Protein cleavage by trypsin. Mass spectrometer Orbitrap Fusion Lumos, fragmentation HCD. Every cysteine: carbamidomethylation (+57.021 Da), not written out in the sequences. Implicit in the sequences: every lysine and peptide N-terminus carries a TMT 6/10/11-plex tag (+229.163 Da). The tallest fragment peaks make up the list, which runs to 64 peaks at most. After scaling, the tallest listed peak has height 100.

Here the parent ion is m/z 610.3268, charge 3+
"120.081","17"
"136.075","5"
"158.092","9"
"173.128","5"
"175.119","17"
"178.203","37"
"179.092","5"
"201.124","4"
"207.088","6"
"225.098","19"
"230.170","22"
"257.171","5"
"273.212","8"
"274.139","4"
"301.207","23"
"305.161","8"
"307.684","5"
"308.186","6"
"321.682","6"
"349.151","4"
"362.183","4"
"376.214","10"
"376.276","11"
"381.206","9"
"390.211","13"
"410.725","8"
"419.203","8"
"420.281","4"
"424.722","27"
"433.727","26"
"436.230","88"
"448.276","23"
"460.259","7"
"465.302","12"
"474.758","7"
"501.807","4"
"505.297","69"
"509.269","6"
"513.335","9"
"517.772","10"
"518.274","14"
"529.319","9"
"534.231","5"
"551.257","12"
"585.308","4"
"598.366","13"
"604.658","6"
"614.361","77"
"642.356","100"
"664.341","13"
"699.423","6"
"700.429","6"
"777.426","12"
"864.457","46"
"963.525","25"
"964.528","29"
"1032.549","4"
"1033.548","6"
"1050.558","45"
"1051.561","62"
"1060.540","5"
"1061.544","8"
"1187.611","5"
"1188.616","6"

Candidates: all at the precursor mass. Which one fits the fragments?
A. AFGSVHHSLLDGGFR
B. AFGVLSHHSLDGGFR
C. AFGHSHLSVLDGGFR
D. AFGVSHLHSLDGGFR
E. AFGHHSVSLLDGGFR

E
Matched b and y ions: 9 for A, 7 for B, 12 for C, 7 for D and 16 for E.

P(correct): 0.99
Labelled peaks: 175.119 [y1] | 436.230 [y4] | 551.257 [y5] | 664.341 [y6] | 777.426 [y7] | 864.457 [y8] | 963.525 [y9] | 1050.558 [y10] | 1187.611 [y11] | 301.207 [b1] | 448.276 [b2] | 505.297 [b3] | 642.356 [b4] | 321.682 [b4^2] | 390.211 [b5^2] | 433.727 [b6^2] | 158.092 [y1-NH3] | 305.161 [y2-NH3] | 362.183 [y3-NH3] | 419.203 [y4-NH3] | 534.231 [y5-NH3] | 1032.549 [y10-H2O] | 585.308 [y11-H2O^2] | 381.206 [b5-H2O^2] | 424.722 [b6-H2O^2] | 517.772 [b8-H2O^2] | 273.212 [a1] | 420.281 [a2] | 614.361 [a4] | 173.128 [internal SL-CO] | 201.124 [internal SL] | 207.088 [internal HS-H2O] | 225.098 [internal HS] | 274.139 [internal SVS] | 120.081 [imm F] | 230.170 [tag ion] | 964.528 [y9+i] | 1188.616 [y11+i]